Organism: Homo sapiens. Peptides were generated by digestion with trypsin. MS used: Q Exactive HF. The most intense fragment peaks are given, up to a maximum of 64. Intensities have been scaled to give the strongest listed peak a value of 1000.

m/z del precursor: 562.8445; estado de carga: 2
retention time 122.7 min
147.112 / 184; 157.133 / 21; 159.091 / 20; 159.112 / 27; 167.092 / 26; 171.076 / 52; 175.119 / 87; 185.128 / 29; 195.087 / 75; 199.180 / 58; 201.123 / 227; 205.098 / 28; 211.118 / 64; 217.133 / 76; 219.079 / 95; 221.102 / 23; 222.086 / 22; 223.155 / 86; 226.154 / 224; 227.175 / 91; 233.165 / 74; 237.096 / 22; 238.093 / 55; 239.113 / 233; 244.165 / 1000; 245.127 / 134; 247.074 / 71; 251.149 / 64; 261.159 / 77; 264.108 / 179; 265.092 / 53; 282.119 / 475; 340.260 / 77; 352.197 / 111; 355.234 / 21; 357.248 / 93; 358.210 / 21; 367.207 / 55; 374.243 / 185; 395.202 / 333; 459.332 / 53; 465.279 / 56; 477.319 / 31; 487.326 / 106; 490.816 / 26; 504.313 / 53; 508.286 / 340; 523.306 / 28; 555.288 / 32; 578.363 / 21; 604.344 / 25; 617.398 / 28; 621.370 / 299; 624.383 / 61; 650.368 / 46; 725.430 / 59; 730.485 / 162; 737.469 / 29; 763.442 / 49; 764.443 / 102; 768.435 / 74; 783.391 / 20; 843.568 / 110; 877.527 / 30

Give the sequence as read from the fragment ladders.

Given a precursor m/z of 562.8445 and a charge of 2+, the neutral mass equals 1123.674 Da.

The y ions, taken from the C-terminus, build up from water plus a proton (19.018):
y1 147.112: +128.094 = K
y2 244.165: +97.053 = P
y3 357.248: +113.083 = L/I
Step from the final y ion to the whole peptide (MH+): 767.43 = a gap of unknown composition

b ladder from the N-terminus, baseline proton = 1.007:
b2 227.175: +226.168 = possibly L/I + L/I
b3 340.260: +113.085 = L/I
b(n) 768.435: +428.175 = a gap of unknown composition
End of the b ladder to MH+ - H2O: 338.24 = a gap of unknown composition

Reading, N- to C-terminus: [gap 226.168]L[gap 428.175]LPK (unresolved stretches are given as masses). L = Leu or Ile.

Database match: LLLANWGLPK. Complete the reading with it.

226.168 Da is LL, whose residues add up to 226.168.
428.175 Da is ANWG, whose residues add up to 428.181.
Calculated mass 1123.675 Da; observed 1123.674 Da.

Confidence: highly likely
Explained peaks: 147.112 y1, 244.165 y2, 357.248 y3, 227.175 b2, 340.260 b3, 768.435 b7, 226.154 y2-H2O, 199.180 a2, 159.091 imm. W